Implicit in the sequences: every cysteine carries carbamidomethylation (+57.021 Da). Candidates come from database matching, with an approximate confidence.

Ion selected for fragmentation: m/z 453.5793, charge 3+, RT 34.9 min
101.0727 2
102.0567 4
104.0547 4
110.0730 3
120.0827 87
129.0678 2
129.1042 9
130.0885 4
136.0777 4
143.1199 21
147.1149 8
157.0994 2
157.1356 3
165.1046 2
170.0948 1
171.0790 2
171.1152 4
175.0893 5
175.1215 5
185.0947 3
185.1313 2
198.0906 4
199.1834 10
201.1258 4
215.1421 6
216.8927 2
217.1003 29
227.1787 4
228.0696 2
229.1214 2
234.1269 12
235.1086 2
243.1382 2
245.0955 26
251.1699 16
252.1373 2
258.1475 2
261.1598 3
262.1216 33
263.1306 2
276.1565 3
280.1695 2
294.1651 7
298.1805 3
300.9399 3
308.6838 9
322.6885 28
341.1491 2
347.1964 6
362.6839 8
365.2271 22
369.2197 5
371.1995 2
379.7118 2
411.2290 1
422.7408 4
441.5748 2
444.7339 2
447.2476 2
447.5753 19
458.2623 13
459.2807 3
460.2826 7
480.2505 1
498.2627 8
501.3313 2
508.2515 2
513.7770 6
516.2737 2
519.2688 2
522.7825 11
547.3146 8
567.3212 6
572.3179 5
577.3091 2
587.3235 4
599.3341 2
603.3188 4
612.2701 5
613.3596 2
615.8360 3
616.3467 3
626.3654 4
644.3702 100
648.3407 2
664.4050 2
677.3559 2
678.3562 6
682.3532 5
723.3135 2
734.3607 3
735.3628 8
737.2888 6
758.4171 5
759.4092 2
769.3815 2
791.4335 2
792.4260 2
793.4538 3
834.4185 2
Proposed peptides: {"TVEKSHSSRAEK": "fairly high, 90%"}
Modified residues: none; Theoretical neutral mass: 1357.6950 Da; Mass error: +15.5 ppm; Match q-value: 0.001; Protein match: DUF87 domain-containing protein (BTBSAS_130018, A0A2X0QSS1); Species: Brochothrix thermosphacta; Observed mass: 1357.716 Da
Annotation: {"y1": 147.1149, "y2": 276.1565, "y3": 347.1964, "y6": 677.3559, "b2": 201.1258, "b4": 458.2623, "b6": 682.3532, "b7": 769.3815, "y1-H2O": 129.1042, "y1-NH3": 130.0885, "y2-H2O": 258.1475, "y5-H2O": 572.3179, "p-H2O^3": 447.5753, "immonium E": 102.0567, "immonium H": 110.0730}

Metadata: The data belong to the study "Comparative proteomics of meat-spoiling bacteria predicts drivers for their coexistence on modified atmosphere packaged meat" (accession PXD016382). Sample details: material: bacterial cells; medium: meat simulation medium; time: exponential growth phase. Protease used: trypsin. Spectra from Q Exactive HF-X, fragmentation method HCD.